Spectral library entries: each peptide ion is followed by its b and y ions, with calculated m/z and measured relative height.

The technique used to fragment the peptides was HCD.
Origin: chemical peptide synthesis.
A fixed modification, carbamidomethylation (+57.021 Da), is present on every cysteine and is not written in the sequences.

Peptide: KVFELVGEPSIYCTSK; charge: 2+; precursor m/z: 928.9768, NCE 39
147.113;30 "y1"
228.171;18 "b2"
234.145;48 "y2"
335.193;50 "y3"
375.239;9 "b3"
495.223;100 "y4"
504.282;9 "b4"
617.366;16 "b5"
658.286;100 "y5"
716.434;11 "b6"
771.371;25 "y6"
858.403;9 "y7"
902.498;16 "b8"
955.455;98 "y8"
1086.583;11 "b10"
1141.519;39 "y10"
1240.588;11 "y11"
1353.672;5 "y12"

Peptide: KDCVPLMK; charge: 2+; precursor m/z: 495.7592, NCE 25
147.113;55 "y1"
244.129;12 "b2"
278.153;34 "y2"
300.644;10 "b5(2+)"
357.186;2 "b6(2+)"
374.198;2 "y6(2+)"
391.237;3 "y3"
404.160;4 "b3"
488.290;60 "y4"
503.228;23 "b4"
587.359;7 "y5"
600.281;3 "b5"
713.365;43 "b6"
747.389;36 "y6"
844.406;43 "b7"
862.416;100 "y7"

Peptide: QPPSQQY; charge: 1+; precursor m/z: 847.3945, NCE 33
182.081;15 "y1"
226.119;24 "b2"
310.140;21 "y2"
410.203;22 "b4"
538.262;14 "b5"
622.283;100 "y5"
666.321;16 "b6"
719.336;51 "y6"

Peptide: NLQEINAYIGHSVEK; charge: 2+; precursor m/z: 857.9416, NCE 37
147.113;17 "y1"
228.134;63 "b2"
276.155;15 "y2"
356.193;60 "b3"
375.224;10 "y3"
462.256;39 "y4"
485.235;38 "b4"
598.320;4 "b5"
599.315;42 "y5"
656.336;100 "y6"
769.420;48 "y7"
783.400;3 "b7"
932.484;39 "y8"
1003.521;29 "y9"
1117.564;45 "y10"
1230.648;25 "y11"
1359.690;23 "y12"

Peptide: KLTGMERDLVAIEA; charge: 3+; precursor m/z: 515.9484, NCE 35
219.098;15 "y2"
242.186;10 "b2"
332.182;1 "y3"
466.237;15 "b8(2+)"
522.779;28 "b9(2+)"
572.313;46 "b10(2+)"
607.832;100 "b11(2+)"
664.374;14 "b12(2+)"
728.895;3 "b13(2+)"
1015.542;1 "y9"
1044.551;3 "b9"
1143.619;1 "b10"
1214.656;3 "b11"

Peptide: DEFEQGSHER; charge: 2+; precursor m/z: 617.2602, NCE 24
245.077;33 "b2"
392.145;17 "b3"
495.225;100 "y8(2+)"
559.747;17 "y9(2+)"
585.274;50 "y5"
713.333;50 "y6"
842.375;33 "y7"
989.444;17 "y8"

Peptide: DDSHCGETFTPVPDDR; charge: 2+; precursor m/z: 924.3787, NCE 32
175.119;45 "y1"
290.146;98 "y2"
405.173;3 "y3"
455.152;45 "b4"
502.226;100 "y4"
601.294;3 "y5"
615.183;31 "b5"
672.204;11 "b6"
698.347;90 "y6"
765.836;28 "y13(2+)"
799.394;39 "y7"
801.247;33 "b7"
809.352;23 "y14(2+)"
866.865;6 "y15(2+)"
902.294;17 "b8"
946.463;30 "y8"
1047.510;51 "y9"
1049.363;16 "b9"
1150.411;14 "b10"
1176.553;15 "y10"
1233.575;95 "y11"
1247.463;2 "b11"
1346.532;20 "b12"
1393.605;91 "y12"
1558.611;3 "b14"

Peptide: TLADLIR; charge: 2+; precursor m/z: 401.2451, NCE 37
175.119;60 "y1"
215.139;18 "b2"
288.203;9 "y2"
401.287;87 "y3"
516.314;26 "y4"
587.351;100 "y5"
700.435;9 "y6"

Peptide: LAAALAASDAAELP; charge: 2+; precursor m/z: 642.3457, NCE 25
116.071;100 "y1"
185.128;4 "b2"
229.155;21 "y2"
256.166;6 "b3"
327.203;10 "b4"
440.287;12 "b5"
511.324;16 "b6"
582.361;11 "b7"
784.420;5 "b9"
855.457;13 "b10"
926.494;17 "b11"
1055.537;49 "b12"
1168.621;9 "b13"

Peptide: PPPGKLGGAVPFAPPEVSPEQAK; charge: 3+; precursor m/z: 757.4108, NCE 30
147.113;3 "y1"
195.113;4 "b2"
346.208;3 "y3"
388.227;3 "b9(2+)"
437.761;6 "b10(2+)"
444.227;2 "y8(2+)"
477.282;5 "b5"
486.287;4 "b11(2+)"
492.753;15 "y9(2+)"
541.280;100 "y10(2+)"
559.821;3 "b12(2+)"
572.304;11 "y5"
576.798;2 "y11(2+)"
590.366;1 "b6"
595.340;6 "b13(2+)"
659.336;11 "y6"
698.859;3 "y13(2+)"
758.404;27 "y7"
775.446;6 "b9"
874.515;23 "b10"
887.447;4 "y8"
971.567;2 "b11"
984.500;26 "y9"
1081.552;43 "y10"
1118.636;3 "b12"
1152.589;5 "y11"
1189.673;18 "b13"
1299.658;1 "y12"
1396.711;3 "y13"

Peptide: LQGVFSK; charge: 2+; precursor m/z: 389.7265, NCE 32
147.113;31 "y1"
234.145;100 "y2"
242.150;22 "b2"
299.171;7 "b3"
381.213;91 "y3"
480.282;9 "y4"
537.303;96 "y5"
665.362;22 "y6"